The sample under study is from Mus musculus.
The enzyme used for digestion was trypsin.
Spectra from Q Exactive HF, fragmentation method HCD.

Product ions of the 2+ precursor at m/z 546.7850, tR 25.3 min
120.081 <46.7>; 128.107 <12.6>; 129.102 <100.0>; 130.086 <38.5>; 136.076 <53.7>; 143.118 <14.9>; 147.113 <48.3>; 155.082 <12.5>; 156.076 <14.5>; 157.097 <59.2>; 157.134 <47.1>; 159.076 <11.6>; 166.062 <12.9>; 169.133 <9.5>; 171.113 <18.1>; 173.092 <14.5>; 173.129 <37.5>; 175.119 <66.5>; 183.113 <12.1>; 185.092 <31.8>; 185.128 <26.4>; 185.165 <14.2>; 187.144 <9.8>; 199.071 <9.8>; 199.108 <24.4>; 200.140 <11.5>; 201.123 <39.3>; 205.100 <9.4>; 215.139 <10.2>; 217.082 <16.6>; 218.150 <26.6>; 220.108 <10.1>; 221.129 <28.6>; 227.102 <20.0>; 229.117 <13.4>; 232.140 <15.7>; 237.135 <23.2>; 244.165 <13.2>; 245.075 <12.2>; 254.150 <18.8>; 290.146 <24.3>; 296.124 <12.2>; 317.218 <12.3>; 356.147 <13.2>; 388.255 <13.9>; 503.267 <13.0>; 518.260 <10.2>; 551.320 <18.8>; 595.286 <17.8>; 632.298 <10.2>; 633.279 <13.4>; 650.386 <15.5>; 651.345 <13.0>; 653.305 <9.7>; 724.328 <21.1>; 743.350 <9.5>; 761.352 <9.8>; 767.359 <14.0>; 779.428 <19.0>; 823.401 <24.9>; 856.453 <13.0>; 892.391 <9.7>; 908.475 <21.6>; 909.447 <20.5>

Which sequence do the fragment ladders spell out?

The precursor at m/z 546.7850 with charge 2+ has a neutral mass of 1091.555 Da.

y ions, from the C-terminus, starting at water plus a proton (19.018):
y1 147.113: +128.095 = K
y2 218.150: +71.037 = A
y3 317.218: +99.068 = V
y4 388.255: +71.037 = A
y5 551.320: +163.065 = Y
y6 650.386: +99.066 = V
y7 779.428: +129.042 = E
y8 908.475: +129.047 = E
Gap between the last y ion and the whole peptide (MH+): 184.09 = possibly P + S (order not shown)

Sequence with mass gaps: [184.09 Da]EEVYAVAK.

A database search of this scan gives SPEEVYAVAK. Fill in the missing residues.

- SP: calculated 184.085, observed 184.09
Whole peptide: calculated 1091.550 Da, measured 1091.555.

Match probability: 0.99
Ions assigned: 129.102 -> y1-H2O, 157.097 -> a2, 136.076 -> imm. Y, 147.113 -> y1, 201.123 -> y2-NH3, 130.086 -> y1-NH3, 185.092 -> b2, 218.150 -> y2, 908.475 -> y8, 779.428 -> y7, 551.320 -> y5, 650.386 -> y6, 388.255 -> y4, 356.147 -> internal PEE, 503.267 -> y9^2, 317.218 -> y3, 296.124 -> b3-H2O, 200.140 -> y2-H2O